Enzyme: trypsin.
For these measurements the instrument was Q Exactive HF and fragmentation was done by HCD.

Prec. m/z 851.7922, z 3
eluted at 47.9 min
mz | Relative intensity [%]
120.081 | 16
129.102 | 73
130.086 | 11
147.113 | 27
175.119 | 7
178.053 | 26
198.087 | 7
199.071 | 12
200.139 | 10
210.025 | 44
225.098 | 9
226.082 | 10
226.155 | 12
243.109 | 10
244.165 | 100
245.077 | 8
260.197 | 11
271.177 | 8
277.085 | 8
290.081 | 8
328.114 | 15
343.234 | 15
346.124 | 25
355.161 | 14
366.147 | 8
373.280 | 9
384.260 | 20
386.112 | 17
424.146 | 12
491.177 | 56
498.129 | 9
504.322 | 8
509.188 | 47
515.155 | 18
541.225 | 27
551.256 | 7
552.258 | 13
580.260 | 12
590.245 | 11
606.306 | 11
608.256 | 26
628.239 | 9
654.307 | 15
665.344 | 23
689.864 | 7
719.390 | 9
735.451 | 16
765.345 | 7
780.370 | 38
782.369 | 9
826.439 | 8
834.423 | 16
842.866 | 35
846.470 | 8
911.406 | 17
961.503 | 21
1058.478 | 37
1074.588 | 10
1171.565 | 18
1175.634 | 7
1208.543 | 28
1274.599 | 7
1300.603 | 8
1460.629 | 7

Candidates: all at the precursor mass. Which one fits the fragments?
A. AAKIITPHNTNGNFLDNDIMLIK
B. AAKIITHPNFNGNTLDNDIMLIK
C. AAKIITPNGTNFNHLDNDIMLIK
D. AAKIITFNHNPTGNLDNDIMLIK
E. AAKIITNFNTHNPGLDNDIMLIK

AAKIITHPNFNGNTLDNDIMLIK, labeled B. Matches among the b and y ions: 9 for A, 12 for B, 9 for C, 9 for D and 9 for E.

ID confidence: 0.99
Interpreted peaks: 147.113 (y_1 +K), 260.197 (y_2 +I), 373.280 (y_3 +L), 504.322 (y_4 +M), 846.470 (y_7 +NDI), 961.503 (y_8 +D), 1074.588 (y_9 +L), 1175.634 (y_10 +T), 271.177 (b_3 +AAK), 384.260 (b_4 +I), 735.451 (b_7 +ITH), 689.864 (b_13++), 129.102 (y_1-H2O), 130.086 (y_1-NH3), 665.344 (y_12-NH3++), 120.081 (immonium F)